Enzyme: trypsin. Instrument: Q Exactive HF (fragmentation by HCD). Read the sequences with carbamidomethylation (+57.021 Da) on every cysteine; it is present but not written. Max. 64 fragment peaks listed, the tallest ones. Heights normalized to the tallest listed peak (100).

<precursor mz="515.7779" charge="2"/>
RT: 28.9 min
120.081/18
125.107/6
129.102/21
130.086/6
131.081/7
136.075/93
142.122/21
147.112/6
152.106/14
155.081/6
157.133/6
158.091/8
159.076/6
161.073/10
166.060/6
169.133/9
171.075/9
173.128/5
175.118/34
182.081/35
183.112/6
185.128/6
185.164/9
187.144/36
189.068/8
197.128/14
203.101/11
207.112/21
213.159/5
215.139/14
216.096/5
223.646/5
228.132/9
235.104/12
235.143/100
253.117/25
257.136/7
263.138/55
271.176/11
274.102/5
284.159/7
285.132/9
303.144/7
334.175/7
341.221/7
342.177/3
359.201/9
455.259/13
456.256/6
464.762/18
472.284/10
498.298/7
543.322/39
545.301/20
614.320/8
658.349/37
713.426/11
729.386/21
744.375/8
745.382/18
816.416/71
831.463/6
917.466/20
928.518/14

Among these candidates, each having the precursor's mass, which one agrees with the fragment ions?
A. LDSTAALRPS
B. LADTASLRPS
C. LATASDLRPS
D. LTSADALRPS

The answer is D. Matched fragment ions of the b and y series: 5 for A, 5 for B, 6 for C and 9 for D.

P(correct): 99%
Assignments: 187.14 -> a2, 197.13 -> b2-H2O, 203.10 -> y2, 215.14 -> b2, 274.10 -> internal SAD, 284.16 -> b3-H2O, 342.18 -> y3-NH3, 359.20 -> y3, 455.26 -> y4-NH3, 456.26 -> internal DALR, 472.28 -> y4, 543.32 -> y5, 658.35 -> y6, 729.39 -> y7, 816.42 -> y8, 917.47 -> y9